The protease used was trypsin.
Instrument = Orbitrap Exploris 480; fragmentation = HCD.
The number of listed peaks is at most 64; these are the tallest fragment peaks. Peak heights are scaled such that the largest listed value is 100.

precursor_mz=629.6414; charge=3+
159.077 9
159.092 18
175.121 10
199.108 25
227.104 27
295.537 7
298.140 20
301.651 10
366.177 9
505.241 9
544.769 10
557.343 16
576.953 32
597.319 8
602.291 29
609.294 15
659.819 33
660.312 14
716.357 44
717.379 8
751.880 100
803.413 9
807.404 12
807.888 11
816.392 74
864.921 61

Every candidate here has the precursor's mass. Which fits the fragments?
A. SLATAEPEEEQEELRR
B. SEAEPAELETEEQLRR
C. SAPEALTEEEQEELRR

Candidate C. Tally of matched b and y ions: 3 for A, 1 for B and 9 for C.

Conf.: 0.99
Ions assigned: y12++ = 751.880; y13++ = 816.392; y14++ = 864.921; y11++ = 716.357; y10++ = 659.819; y14+++ = 576.953; int(PE) = 227.104; int(PE-CO) = 199.108; int(APE) = 298.140; y9++ = 609.294; y13-H2O++ = 807.404; y13-NH3++ = 807.888; y1 = 175.121; y8++ = 544.769; b2 = 159.077